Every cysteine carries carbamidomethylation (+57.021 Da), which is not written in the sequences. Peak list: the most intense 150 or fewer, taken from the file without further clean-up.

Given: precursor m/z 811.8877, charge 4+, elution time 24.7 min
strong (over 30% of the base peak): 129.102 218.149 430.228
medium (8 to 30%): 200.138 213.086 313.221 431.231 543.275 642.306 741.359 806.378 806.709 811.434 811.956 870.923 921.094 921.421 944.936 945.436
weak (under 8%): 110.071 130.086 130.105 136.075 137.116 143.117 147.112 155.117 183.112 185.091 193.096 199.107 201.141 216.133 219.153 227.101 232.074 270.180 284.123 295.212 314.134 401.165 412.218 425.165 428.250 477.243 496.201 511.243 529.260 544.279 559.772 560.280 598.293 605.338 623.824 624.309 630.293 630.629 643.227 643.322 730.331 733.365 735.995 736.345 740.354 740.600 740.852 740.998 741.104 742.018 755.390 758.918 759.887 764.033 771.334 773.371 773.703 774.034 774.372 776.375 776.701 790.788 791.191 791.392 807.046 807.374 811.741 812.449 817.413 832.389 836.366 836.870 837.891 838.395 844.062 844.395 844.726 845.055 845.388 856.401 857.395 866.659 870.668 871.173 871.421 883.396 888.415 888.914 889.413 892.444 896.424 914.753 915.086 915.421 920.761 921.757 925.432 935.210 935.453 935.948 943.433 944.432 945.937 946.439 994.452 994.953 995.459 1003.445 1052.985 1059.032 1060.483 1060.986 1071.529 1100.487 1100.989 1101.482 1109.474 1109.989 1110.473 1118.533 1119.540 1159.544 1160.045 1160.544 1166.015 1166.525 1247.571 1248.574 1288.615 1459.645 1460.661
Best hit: ERAKIDDPTDSKPEDWDKPEHIPDPDAK
Assignment confidence: 99%
Modifications: none
Error: -3.2 ppm
Bonds covered: 14 of 27
Source protein: Calreticulin (CALR, P27797)
Species: Homo sapiens
Precursor neutral mass: 3243.522 Da
What each peak is:
mz,ion
110.071,immonium H
129.102,y1-H2O
130.086,y1-NH3
130.105,y1-H2O iso1
147.112,y1
200.138,y2-H2O
201.141,y2-H2O iso1
218.149,y2
219.153,y2 iso1
284.123,internal PDA
313.221,internal AKI
314.134,internal DPT
401.165,internal PTDS
412.218,y4-H2O
425.165,internal PDPD
428.250,internal AKID
430.228,y4
431.231,y4 iso1
477.243,internal PEHI
496.201,internal PDPDA
511.243,y9^2
529.260,internal PTDSK
559.772,y10^2
623.824,y11^2
630.293,y16^3
630.629,y16^3 iso1
642.306,y6
740.354,y19^3
740.600,y26^4
740.852,y26^4 iso1
741.104,y26^4 iso2
741.359,y26^4 iso3
742.018,b19^3
755.390,y7
806.378,y21^3
806.709,y21^3 iso1
807.046,y21^3 iso2
807.374,y21^3 iso3
892.444,y8
920.761,y24^3
921.094,y24^3 iso1
921.421,y24^3 iso2
921.757,y24^3 iso3
944.936,y16^2
945.436,y16^2 iso1
945.937,y16^2 iso2
946.439,y16^2 iso3
1118.533,y10
1119.540,y10 iso1

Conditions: Sample origin: Homo sapiens. Conditions of this sample: material: primary proximal tubular epithelial cells; method: SILAC spike-in (heavy reference), Q Exactive. Ions fragmented via HCD.